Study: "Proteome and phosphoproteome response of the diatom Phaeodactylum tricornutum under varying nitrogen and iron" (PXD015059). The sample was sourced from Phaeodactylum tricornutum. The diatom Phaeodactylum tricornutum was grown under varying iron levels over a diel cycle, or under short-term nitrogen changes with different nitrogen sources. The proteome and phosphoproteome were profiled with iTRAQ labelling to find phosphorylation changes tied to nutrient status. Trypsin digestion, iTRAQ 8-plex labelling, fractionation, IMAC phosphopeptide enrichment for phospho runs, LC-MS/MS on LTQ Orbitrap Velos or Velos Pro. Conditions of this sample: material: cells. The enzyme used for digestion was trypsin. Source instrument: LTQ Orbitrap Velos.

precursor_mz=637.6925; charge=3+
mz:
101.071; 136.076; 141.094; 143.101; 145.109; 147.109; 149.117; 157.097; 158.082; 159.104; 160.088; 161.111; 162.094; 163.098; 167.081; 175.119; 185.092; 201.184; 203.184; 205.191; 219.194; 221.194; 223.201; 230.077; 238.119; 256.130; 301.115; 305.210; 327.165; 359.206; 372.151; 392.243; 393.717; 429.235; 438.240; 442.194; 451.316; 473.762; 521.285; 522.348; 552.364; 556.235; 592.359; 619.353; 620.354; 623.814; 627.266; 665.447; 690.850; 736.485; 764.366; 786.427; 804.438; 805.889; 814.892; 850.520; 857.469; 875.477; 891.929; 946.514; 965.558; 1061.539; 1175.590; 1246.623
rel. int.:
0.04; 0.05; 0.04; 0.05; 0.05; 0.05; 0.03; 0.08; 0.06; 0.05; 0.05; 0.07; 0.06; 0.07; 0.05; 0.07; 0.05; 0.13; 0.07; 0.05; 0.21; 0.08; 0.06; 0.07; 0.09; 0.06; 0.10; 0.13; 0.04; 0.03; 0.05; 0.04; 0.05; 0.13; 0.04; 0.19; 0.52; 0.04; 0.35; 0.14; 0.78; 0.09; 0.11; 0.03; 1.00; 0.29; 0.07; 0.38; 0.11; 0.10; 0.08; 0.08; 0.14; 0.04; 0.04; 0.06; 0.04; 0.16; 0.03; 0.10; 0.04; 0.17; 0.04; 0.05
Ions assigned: 451.316 (y1 +K(itraq8)), 552.364 (y2 +T), 665.447 (y3 +L), 736.485 (y4 +A), 850.520 (y5 +N), 965.558 (y6 +D), 392.243 (b1 +(itraq8)-S), 521.285 (b2 +E), 620.354 (b3 +V), 804.438 (b5 +PS), 875.477 (b6 +A), 946.514 (b7 +A), 1061.539 (b8 +D), 1175.590 (b9 +N), 1246.623 (b10 +A), 786.427 (b5-H2O), 857.469 (b6-H2O), 592.359 (a3), 157.097 (internal-PS-CO), 167.081 (internal-PS-H2O), 185.092 (internal-PS), 230.077 (internal-DN), 238.119 (internal-PSA-H2O), 256.130 (internal-PSA), 301.115 (internal-ADN), 327.165 (internal-PSAA), 372.151 (internal-AADN), 442.194 (internal-PSAAD), 556.235 (internal-PSAADN), 305.210 (intact tag)
Sequences that fit:
  (itraq8)-SEVPSAADNALTK(itraq8) | 0.99
Modified residues: an iTRAQ 8-plex tag on the N-terminus and an iTRAQ 8-plex tag on K13
Elemental formula: C68[13C]14H139N21[15N]2O28
Monoisotopic mass: 1910.0570 Da
Precursor error: -0.7 ppm
Bond coverage: 11 of 12
Precursor neutral mass: 1910.056 Da
Residues the ladder does not order: P4-S5